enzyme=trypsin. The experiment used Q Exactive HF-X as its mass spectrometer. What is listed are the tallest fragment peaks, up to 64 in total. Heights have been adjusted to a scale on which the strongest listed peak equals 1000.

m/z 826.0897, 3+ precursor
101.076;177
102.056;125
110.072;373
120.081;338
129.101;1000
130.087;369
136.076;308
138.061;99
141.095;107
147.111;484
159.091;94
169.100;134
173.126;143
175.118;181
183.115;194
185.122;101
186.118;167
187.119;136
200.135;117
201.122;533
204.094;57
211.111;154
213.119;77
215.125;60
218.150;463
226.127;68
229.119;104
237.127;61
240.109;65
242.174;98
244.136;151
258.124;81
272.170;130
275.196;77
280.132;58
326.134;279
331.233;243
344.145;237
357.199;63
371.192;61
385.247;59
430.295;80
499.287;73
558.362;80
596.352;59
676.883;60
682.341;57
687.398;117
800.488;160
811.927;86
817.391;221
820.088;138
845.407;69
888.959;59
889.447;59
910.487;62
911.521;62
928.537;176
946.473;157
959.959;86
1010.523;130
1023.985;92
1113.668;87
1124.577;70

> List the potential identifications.
#1 EVDLKDYEDQQK[Carbamidomethyl]QLEQVIAK (prob. 90%)

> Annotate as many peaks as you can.
* 102.056 = a1
* 129.101 = y1-H2O
* 130.087 = y1-NH3
* 136.076 = immonium Y
* 147.111 = y1
* 201.122 = a2
* 211.111 = b2-H2O
* 218.150 = y2
* 229.119 = b2
* 326.134 = b3-H2O
* 331.233 = y3
* 344.145 = b3
* 371.192 = int(QLE)
* 558.362 = y5
* 676.883 = y11-NH3++
* 682.341 = b6-H2O
* 687.398 = y6
* 800.488 = y7
* 820.088 = p-H2O+++
* 845.407 = b7-H2O
* 888.959 = y14++
* 911.521 = y8-NH3
* 928.537 = y8
* 946.473 = y15++
* 959.959 = b15++
* 1010.523 = y16++
* 1023.985 = b16++
* 1113.668 = y9
* 1124.577 = y18++

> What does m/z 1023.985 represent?
The peak at m/z 1023.985 belongs to b16++, i.e. the first 16 residues (EVDLKDYEDQQKQLEQ), charge 2+.

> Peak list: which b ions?
b2, b3, b15 and b16.

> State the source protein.
Fibrinogen alpha chain (FGA, P02671, Homo sapiens), residues 191 to 210.

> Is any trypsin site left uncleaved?
Cleavage did not occur after K5; the total is 1.